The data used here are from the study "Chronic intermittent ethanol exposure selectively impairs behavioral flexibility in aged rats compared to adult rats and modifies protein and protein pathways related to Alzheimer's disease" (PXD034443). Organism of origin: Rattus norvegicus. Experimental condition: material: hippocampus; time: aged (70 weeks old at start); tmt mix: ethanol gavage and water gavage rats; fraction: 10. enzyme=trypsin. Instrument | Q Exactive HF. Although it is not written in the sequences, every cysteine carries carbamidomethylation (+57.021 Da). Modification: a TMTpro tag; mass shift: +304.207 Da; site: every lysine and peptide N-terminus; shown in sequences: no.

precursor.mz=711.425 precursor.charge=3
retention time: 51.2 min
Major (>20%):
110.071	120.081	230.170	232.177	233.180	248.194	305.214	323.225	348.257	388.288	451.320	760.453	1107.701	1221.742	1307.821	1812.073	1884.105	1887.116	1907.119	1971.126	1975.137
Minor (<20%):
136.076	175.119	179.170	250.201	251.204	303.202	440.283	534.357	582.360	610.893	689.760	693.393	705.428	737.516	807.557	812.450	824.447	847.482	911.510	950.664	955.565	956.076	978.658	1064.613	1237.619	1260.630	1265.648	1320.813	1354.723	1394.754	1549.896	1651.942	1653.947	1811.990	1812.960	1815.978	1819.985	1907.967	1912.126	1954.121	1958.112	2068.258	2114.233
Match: KLQQDVTEMK (near certain, 99%)
Molecular formula: C75[13C]21H165N17[15N]6O27S | Explained intensity: 17% | Neutral mass: 2131.253 Da
Fragment assignments: y1 (451.32), cleaved tag (305.21), b5 (1221.74), y4 (812.45), y3-H2O (693.39), b3 (978.66), b6 (1320.81), y2 (582.36), b1 (737.52), a3 (950.66)